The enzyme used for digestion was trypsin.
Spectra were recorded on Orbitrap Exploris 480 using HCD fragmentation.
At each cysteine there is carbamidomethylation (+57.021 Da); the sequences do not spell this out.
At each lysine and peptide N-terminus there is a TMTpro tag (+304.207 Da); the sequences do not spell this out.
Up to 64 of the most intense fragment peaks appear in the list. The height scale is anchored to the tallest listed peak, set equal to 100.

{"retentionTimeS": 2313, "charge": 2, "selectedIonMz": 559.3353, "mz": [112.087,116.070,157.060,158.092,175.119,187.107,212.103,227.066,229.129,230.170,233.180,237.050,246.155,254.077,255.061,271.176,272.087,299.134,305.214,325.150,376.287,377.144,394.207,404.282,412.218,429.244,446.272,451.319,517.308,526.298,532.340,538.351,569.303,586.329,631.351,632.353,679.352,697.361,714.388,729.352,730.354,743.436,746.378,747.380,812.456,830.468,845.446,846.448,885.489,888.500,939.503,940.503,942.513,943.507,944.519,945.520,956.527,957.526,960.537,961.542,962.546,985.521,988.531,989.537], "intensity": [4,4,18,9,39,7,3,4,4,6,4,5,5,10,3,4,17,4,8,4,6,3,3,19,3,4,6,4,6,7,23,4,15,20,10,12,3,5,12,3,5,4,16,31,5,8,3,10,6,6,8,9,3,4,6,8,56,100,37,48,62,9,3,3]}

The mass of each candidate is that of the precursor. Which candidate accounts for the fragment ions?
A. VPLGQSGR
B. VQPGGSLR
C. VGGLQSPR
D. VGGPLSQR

Result: B, VQPGGSLR.

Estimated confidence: confident, 99%
Peak labels: 175.119 = y(1), 586.329 = y(6), 714.388 = y(7), 404.282 = b(1), 532.340 = b(2), 743.436 = b(5), 830.468 = b(6), 158.092 = y(1)-NH3, 271.176 = y(2)-NH3, 569.303 = y(6)-NH3, 697.361 = y(7)-NH3, 812.456 = b(6)-H2O, 376.287 = a(1), 212.103 = int(PGG), 299.134 = int(PGGS), 412.218 = int(PGGSL), 112.087 = imm(R-NH3), 305.214 = tag ion